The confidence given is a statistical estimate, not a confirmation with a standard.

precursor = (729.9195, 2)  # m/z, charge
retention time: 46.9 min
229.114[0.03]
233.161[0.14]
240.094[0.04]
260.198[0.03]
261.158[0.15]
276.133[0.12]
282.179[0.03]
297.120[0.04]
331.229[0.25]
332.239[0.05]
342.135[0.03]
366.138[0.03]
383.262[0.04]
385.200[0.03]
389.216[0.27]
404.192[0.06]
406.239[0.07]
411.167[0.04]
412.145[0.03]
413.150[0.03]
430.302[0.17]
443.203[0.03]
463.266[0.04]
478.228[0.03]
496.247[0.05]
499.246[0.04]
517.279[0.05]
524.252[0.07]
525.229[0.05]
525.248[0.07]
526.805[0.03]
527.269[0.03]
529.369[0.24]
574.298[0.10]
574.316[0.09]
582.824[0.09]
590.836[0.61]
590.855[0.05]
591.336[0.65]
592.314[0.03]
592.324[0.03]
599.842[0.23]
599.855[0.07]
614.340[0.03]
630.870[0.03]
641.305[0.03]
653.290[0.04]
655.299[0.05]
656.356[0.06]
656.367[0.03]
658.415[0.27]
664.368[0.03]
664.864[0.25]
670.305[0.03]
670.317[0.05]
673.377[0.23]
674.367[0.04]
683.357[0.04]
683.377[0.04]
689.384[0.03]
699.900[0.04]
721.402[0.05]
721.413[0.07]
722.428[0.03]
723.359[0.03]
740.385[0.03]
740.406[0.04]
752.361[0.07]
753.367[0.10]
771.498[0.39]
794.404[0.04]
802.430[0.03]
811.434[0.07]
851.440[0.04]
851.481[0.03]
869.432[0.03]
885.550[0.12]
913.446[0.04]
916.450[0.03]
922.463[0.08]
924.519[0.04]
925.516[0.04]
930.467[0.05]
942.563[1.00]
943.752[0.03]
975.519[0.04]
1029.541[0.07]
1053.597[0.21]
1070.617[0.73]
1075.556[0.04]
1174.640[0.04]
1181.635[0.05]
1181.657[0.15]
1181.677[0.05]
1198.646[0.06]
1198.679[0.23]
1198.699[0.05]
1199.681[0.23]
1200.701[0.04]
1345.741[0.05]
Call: IFQQGNLEVVALK, confident, 99%
Modified residues: none | Monoisotopic mass: 1457.8242 Da | Bond coverage: 11 of 12 | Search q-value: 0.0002 | Measured neutral mass: 1457.824 Da | Residues the ladder does not order: L12-K13
Ions assigned:
- 233.161: a2
- 260.198: y2
- 261.158: b2
- 276.133: internal FQ
- 331.229: y3
- 383.262: internal VVAL
- 389.216: b3
- 404.192: internal FQQ
- 430.302: y4
- 463.266: y9-NH3 2+
- 517.279: b4
- 526.805: y10-H2O 2+
- 529.369: y5
- 574.298: b5
- 590.836: y11-H2O 2+
- 591.336: y11-NH3 2+
- 599.842: y11 2+
- 658.415: y6
- 664.368: y12-H2O 2+
- 664.864: y12-NH3 2+
- 673.377: y12 2+
- 721.402: p-NH3 2+
- 771.498: y7
- 885.550: y8
- 913.446: b8-NH3
- 930.467: b8
- 942.563: y9
- 1029.541: b9
- 1053.597: y10-NH3
- 1070.617: y10
- 1181.635: b11-H2O
- 1181.657: y11-NH3
- 1198.679: y11
- 1199.681: y11 isotope
- 1345.741: y12

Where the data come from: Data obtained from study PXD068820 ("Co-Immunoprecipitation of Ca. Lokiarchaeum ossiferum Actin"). Species sampled: Candidatus Lokiarchaeum ossiferum. Conditions of this sample: material: formaldehyde-crosslinked cell lysate; treatment: IgG beads (control); extract: immunoprecipitation, on-bead digest. Proteins were subjected to digestion with trypsin. The data come from timsTOF HT.